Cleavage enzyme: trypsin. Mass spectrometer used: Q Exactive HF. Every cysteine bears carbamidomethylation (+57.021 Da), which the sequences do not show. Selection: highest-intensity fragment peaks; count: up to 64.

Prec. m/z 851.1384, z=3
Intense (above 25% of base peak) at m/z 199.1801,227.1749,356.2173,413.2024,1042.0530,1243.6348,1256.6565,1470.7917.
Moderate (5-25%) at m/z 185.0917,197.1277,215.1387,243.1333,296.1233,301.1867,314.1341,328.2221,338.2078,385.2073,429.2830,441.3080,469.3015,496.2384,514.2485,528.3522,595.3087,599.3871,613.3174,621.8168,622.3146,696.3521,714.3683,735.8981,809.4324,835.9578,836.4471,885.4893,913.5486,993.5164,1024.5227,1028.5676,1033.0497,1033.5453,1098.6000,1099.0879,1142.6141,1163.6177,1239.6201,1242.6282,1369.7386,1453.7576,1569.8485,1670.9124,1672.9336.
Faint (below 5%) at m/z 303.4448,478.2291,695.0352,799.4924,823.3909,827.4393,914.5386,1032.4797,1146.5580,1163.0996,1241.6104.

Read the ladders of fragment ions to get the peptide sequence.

The precursor at m/z 851.1384 with charge 3+ has a neutral mass of 2550.393 Da.

y series (read from the C-terminus; start 19.018, water plus a proton):
y(n) 301.1867: +282.1689 = a stretch that the mass alone does not identify
y(n) 429.2830: +128.0963 = K
y(n) 528.3522: +99.0692 = V
y(n) 599.3871: +71.0349 = A
y(n) 799.4924: +200.1053 = a gap consistent with L/I + S, or T + V
y(n) 913.5486: +114.0562 = N
y(n) 1028.5676: +115.0190 = D
y(n) 1142.6141: +114.0465 = N
y(n) 1256.6565: +114.0424 = N
y(n) 1369.7386: +113.0821 = L/I
y(n) 1470.7917: +101.0531 = T
y(n) 1569.8485: +99.0568 = V
y(n) 1670.9124: +101.0639 = T
From the final y ion to the whole peptide (MH+): 880.49 = a stretch that the mass alone does not identify

b ions read from the N-terminal end; the starting point is a proton (1.007):
b2 227.1749: +226.1676 = perhaps L/I + L/I
b3 356.2173: +129.0424 = E
b4 469.3015: +113.0842 = L/I

Across the two ladders, b 469.3015 to the complement of y 1670.9124: 412.19 = a stretch that the mass alone does not identify

Sequence with mass gaps: {226.1676}EL{412.19}TVTLNNDN{200.1053}AVK{282.1689}. L stands for leucine or isoleucine, which have the same mass.

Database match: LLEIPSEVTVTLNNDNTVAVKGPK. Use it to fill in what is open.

- LL: calculated 226.168, observed 226.1676
- PSEV: calculated 412.196, observed 412.19
- TV: calculated 200.116, observed 200.1053
- GPK: calculated 282.169, observed 282.1689
Whole peptide: calculated 2550.390 Da, measured 2550.393.

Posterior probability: 0.99
Interpreted peaks:
227.1749 b2
356.2173 b3
199.1801 a2
1042.0530 y20++
1470.7917 y14
1256.6565 y12
413.2024 int. PSEV
215.1387 int. TL
243.1333 int. LE
1369.7386 y13
314.1341 int. PSE
301.1867 y3
1033.5453 y20-NH3++
429.2830 y4
1670.9124 y16
599.3871 y6
1142.6141 y11
913.5486 y9
514.2485 int. PSEVT
1569.8485 y15
197.1277 int. TL-H2O
441.3080 a4
613.3174 int. PSEVTV
1028.5676 y10
469.3015 b4
296.1233 int. PSE-H2O
1098.6000 y21++
835.9578 y16++
528.3522 y5
1453.7576 y14-NH3
338.2078 b3-H2O
735.8981 y14++
993.5164 y19++
1033.0497 y20-H2O++
885.4893 y17++
1239.6201 y12-NH3
185.0917 int. PS
328.2221 a3
827.4393 y16-NH3++
1163.0996 y22++
799.4924 y8